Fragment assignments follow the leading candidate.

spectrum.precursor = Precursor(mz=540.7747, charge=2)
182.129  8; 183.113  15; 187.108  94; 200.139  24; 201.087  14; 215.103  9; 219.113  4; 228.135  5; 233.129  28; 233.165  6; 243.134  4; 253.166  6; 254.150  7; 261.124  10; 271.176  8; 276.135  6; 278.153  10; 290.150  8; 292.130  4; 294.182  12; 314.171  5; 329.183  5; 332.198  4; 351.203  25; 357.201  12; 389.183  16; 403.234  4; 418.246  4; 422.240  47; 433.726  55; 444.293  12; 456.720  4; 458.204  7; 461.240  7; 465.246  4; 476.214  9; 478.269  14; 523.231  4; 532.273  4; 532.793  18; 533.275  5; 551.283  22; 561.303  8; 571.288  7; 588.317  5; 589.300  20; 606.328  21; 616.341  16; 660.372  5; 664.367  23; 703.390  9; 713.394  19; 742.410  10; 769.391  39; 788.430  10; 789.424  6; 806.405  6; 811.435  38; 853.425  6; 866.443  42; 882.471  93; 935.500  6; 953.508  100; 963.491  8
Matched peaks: 278.15 [y(2) +MK]; 478.27 [y(4) +SL]; 606.33 [y(5) +Q]; 769.39 [y(6) +Y]; 866.44 [y(7) +P]; 433.73 [y(7)(2+)]; 215.10 [b(2) +DV]; 261.12 [y(2)-NH3]; 461.24 [y(4)-NH3]; 588.32 [y(5)-H2O]; 589.30 [y(5)-NH3]; 187.11 [a(2)]; 329.18 [internal QSL]; 389.18 [internal PYQ]; 476.21 [internal PYQS]
Possible identities:
1. DVPYQSLMK - 0.99
PTMs: none | Elemental formula: C48H77N11O15S | Backbone bonds with an ion: 5 of 8 | Source protein: Helix-turn-helix protein, CopG family (CT0820, Q8KE70) | Protein positions: 70-78
Another precursor seems to contribute: KAAFLEAGFK, charge 2, m/z 541.31; its peaks: 200.14 [b(2)]; 271.18 [b(3)]; 294.18 [y(2)]; 351.20 [y(3)]; 418.25 [b(4)]; 422.24 [y(4)]; 551.28 [y(5)]; 660.37 [b(6)]; 664.37 [y(6)]; 788.43 [b(8)]; 811.44 [y(7)]; 882.47 [y(8)]; 935.50 [b(9)]; 953.51 [y(9)]

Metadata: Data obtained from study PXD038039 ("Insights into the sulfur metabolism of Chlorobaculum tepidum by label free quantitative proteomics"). The origin of the sample is Chlorobaculum tepidum TLS. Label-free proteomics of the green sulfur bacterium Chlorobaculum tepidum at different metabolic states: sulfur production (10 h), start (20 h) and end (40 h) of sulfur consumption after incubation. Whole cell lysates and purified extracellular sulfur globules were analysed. Sample details: material: whole cell lysate; time: 40 hours post incubation. Digestion of the proteins employed trypsin. Fragmentation | HCD.